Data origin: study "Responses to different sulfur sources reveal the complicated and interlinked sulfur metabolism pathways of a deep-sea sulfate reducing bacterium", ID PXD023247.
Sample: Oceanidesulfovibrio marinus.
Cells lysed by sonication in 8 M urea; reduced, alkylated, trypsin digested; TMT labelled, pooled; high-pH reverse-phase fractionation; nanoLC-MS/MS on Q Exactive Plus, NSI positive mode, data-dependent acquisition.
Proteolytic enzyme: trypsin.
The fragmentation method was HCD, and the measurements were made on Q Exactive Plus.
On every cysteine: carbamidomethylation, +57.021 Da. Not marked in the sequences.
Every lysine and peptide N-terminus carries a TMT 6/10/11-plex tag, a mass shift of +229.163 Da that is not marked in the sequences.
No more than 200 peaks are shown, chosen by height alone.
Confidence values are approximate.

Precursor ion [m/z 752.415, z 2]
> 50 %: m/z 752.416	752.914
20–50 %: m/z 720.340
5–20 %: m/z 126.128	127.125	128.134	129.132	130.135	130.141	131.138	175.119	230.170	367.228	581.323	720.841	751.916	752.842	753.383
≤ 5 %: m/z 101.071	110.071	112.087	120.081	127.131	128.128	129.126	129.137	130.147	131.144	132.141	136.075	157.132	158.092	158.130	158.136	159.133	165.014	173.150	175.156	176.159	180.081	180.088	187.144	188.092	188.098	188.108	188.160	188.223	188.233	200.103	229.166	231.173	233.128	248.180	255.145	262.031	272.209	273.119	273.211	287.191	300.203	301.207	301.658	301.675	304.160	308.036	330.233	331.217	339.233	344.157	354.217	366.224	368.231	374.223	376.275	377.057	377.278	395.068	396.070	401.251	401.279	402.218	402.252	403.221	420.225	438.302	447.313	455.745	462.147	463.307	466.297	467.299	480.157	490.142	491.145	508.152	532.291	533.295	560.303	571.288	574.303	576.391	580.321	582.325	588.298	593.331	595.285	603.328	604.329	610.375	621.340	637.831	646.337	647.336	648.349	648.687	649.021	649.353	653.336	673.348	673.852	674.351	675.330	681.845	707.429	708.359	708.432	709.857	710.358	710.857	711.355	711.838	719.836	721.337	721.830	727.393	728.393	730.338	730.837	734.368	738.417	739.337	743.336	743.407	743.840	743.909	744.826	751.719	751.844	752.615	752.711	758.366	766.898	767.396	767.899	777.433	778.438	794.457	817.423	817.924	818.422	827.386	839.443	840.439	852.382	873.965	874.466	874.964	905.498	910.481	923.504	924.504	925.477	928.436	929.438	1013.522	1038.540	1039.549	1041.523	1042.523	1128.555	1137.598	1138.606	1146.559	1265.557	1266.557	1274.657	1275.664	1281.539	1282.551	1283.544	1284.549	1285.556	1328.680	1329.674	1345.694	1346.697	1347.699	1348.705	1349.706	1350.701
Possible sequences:
1. HVDEW(diox)ISK (90%)
Mods: dioxidation on W5 | Intensity explained: 48% | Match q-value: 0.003 | Source protein: Glycine betaine/L-proline ABC transporter substrate-binding protein ProX (proX, A0A6P1ZF96) | Protein positions: 319-326 | Order taken from the database: none
Fragment matches:
* 376.28 = y1
* 463.31 = y2
* 576.39 = y3
* 794.46 = y4
* 923.50 = y5
* 1137.60 = y7
* 367.23 = b1
* 466.30 = b2
* 581.32 = b3
* 928.44 = b5
* 1041.52 = b6
* 1128.56 = b7
* 777.43 = y4-NH3
* 905.50 = y5-H2O
* 339.23 = a1
* 438.30 = a2
* 1013.52 = a6
* 743.41 = parent-H2O^2
* 752.42 = parent^2
* 110.07 = Imm-H
* 230.17 = tag ion
* 126.13 = tag reporter
* 127.13 = tag reporter
* 127.13 = tag reporter
* 128.13 = tag reporter
* 128.13 = tag reporter
* 129.13 = tag reporter
* 129.13 = tag reporter
* 129.14 = tag reporter
* 130.14 = tag reporter
* 130.14 = tag reporter
* 130.15 = tag reporter
* 131.14 = tag reporter
* 131.14 = tag reporter
* 132.14 = tag reporter isotope
* 231.17 = tag ion isotope
* 368.23 = b1 isotope
* 377.28 = y1 isotope
* 467.30 = b2 isotope
* 582.33 = b3 isotope
* 743.91 = parent-H2O^2 isotope
* 778.44 = y4-NH3 isotope
* 924.50 = y5 isotope
* 929.44 = b5 isotope
* 1042.52 = b6 isotope
* 1138.61 = y7 isotope